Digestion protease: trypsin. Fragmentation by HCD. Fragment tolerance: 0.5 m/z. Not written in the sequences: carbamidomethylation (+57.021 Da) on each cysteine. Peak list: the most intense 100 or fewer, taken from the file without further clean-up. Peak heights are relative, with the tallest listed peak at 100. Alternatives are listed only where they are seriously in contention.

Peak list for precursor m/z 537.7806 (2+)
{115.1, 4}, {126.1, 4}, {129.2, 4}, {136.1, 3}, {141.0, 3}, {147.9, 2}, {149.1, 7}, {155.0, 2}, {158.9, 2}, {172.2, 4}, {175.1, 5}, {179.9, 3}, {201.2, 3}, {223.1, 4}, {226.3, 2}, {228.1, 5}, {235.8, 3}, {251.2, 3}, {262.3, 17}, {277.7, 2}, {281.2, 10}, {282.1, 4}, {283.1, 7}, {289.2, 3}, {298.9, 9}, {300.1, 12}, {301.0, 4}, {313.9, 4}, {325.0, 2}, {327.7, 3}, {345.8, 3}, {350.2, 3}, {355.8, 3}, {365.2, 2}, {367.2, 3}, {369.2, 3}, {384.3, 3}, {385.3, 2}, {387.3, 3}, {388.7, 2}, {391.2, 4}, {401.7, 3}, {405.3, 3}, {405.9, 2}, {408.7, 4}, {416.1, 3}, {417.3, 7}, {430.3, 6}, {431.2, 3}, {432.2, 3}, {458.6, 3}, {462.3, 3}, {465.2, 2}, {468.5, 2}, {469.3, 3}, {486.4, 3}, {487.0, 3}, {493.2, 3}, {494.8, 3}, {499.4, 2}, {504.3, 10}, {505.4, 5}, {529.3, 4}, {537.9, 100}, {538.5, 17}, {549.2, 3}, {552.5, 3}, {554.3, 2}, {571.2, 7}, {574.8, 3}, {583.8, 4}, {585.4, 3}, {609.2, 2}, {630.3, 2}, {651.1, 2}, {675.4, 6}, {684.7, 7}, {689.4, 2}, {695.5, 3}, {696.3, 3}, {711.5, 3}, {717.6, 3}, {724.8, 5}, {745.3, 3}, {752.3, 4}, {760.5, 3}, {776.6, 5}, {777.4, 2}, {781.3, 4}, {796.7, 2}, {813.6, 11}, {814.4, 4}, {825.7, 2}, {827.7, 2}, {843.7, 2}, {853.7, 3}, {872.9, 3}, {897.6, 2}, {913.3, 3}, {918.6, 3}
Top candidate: RVEADIESR [almost certain]
Modified residues: none
Monoisotopic mass: 1073.5465 Da
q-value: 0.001
Source protein: Uncharacterized protein (DR_2229, Q9RS98)
Species: Deinococcus radiodurans
Precursor neutral mass: 1073.547 Da
Residues the ladder does not order: V2-D5
Ions assigned: 262.3 is y2; 813.6 is b7; 504.3 is y4; 571.2 is b5; 684.7 is b6; 175.1 is y1; 228.1 is a2; 129.2 is a1; 391.2 is y3; 918.6 is y8; 367.2 is b3-H2O